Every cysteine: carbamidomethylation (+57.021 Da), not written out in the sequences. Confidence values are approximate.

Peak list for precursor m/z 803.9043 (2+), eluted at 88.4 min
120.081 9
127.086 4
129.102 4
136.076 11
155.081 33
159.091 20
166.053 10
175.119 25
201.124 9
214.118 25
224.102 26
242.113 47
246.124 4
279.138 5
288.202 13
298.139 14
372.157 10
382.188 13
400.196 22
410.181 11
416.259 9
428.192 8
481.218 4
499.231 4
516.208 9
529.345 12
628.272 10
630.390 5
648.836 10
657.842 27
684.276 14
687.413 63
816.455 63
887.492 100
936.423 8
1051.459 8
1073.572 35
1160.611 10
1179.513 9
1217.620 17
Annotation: y1 +R (175.119), y2 +L (288.202), y3 +Q (416.259), y4 +L (529.345), y5 +T (630.390), y6 +G (687.413), y7 +E (816.455), y8 +A (887.492), y9 +W (1073.572), y10 +S (1160.611), y11 +G (1217.620), y12^2 +P (657.842), y12-18^2 (648.836), b3-17 (372.157), b4-18 (428.192), b5-17 (516.208), internal PG-28 (127.086), internal PG (155.081), internal PGS-18 (224.102), internal PGS (242.113), internal PGSWA (499.231), internal PGSWAE (628.272), imm Y (136.076), imm W (159.091)
Putative peptide: QYPGSWAEGTLQLR selected as M+1
Confidence in the match: 90%
Mods: none
Bonds covered: 12 of 13
Organism: Homo sapiens
Observed mass: 1605.794 Da (M+1 peak)
Residues the ladder does not order: Q1-Y2

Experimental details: Source organism: Homo sapiens. Digestion enzyme: trypsin. Fragmentation by HCD.